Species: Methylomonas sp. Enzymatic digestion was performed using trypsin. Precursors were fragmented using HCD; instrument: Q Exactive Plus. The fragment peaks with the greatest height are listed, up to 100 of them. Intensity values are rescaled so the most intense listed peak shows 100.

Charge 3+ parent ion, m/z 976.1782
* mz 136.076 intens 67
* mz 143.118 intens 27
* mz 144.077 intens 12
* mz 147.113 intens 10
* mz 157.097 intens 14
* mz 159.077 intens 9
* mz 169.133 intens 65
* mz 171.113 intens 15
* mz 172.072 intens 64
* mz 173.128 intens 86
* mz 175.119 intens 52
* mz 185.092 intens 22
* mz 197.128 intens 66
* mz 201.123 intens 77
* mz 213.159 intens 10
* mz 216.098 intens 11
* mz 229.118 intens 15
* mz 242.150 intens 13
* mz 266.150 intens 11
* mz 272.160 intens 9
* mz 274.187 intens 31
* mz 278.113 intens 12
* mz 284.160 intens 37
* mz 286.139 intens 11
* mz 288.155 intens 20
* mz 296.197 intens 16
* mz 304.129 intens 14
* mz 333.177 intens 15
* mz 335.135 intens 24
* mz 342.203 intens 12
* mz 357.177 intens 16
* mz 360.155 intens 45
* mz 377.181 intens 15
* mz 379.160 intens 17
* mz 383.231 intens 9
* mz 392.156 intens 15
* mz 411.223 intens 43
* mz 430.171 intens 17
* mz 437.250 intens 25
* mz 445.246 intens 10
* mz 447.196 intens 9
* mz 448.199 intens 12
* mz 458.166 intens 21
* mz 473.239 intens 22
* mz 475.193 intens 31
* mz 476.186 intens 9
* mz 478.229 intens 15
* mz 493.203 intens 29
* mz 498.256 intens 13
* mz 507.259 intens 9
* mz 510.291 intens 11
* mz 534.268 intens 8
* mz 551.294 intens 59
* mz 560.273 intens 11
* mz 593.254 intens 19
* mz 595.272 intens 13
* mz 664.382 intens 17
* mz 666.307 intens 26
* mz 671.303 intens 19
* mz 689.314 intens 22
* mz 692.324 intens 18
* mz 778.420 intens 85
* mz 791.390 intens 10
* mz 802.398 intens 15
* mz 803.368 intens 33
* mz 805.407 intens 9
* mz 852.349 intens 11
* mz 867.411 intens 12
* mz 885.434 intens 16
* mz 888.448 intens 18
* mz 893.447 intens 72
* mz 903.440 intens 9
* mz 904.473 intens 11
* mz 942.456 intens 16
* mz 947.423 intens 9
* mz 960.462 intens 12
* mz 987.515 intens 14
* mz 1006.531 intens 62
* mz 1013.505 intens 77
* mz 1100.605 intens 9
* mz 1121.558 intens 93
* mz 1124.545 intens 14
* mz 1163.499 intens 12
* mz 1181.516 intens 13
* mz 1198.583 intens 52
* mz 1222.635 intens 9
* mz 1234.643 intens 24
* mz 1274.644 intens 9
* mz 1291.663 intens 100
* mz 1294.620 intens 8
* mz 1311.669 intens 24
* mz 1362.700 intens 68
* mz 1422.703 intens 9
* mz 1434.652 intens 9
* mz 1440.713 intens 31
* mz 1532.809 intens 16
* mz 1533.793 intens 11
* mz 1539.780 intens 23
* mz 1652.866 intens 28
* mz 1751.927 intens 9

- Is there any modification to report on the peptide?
  None to report.

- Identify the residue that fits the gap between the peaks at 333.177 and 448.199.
  The distance between the peaks is 115.022, which fits the residue mass of aspartate (D), 115.027.

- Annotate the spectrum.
  - imm. Y, 136.076
- y1, 147.113
- a2, 173.128
- b2, 201.123
- internal SPV-H2O, 266.150
- internal SPV, 284.160
- b3, 288.155
- internal PVV, 296.197
- y3, 333.177
- internal LVE, 342.203
- internal NYV, 377.181
- internal TNY, 379.160
- internal SPVV, 383.231
- internal PVVD, 411.223
- y4, 448.199
- internal VTNY, 478.229
- y9-H2O²⁺, 498.256
- y9²⁺, 507.259
- internal PVVDV, 510.291
- y5, 595.272
- y6, 666.307
- y7, 803.368
- y9, 1013.505
- y10-NH3, 1124.545
- y11, 1198.583
- y12, 1311.669
- y13-H2O, 1422.703
- y13, 1440.713
- y14, 1539.780
- y15, 1652.866
- y16, 1751.927

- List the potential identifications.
  * SLSPVVDVTNYVLVELGQPLHAFDADK - 99%

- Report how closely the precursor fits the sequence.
  Expected m/z 976.1781; deviation +0.1 ppm.

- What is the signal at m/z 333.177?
  The peak at m/z 333.177 is the ion y3, which here means the last 3 residues (ADK), charge 1+.

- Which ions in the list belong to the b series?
  b2 and b3.

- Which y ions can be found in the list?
  y1, y3, y4, y5, y6, y7, y9, y11, y12, y13, y14, y15 and y16.